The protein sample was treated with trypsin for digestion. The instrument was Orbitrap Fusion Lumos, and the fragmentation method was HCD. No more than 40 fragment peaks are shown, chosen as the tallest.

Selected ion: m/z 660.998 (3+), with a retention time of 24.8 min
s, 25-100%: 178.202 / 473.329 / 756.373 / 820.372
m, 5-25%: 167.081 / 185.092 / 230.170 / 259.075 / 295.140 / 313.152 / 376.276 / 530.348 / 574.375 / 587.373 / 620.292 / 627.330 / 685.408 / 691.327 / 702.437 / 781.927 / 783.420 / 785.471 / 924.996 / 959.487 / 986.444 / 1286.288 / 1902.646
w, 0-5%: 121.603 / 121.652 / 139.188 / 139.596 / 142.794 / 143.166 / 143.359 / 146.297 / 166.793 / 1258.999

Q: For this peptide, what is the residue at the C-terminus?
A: Lysine, symbol K.

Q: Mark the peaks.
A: 230.170 [cleaved tag], 295.140 [int PSQ-H2O], 313.152 [int PSQ], 376.276 [y1], 473.329 [y2], 574.375 [y3], 620.292 [b3], 627.330 [b4-CH4SO], 685.408 [y4-NH3], 691.327 [b4], 702.437 [y4], 756.373 [b5-CH4SO], 785.471 [y5-CH4SO], 820.372 [b5], 986.444 [b7-H2O]

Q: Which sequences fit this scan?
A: [TMT6plex]-EM[Oxidation]NAEPSQM[Oxidation]QTPK[TMT6plex] [almost certain]

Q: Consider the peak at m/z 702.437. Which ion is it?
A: What appears at m/z 702.437 is y4, namely the last 4 residues (QTPK), charge 1+.

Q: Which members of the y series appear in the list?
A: y1, y2, y3 and y4.

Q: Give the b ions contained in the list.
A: b3, b4 and b5.

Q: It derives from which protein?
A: Partitioning defective 3 homolog (Pard3, Q99NH2), residues 555 to 567.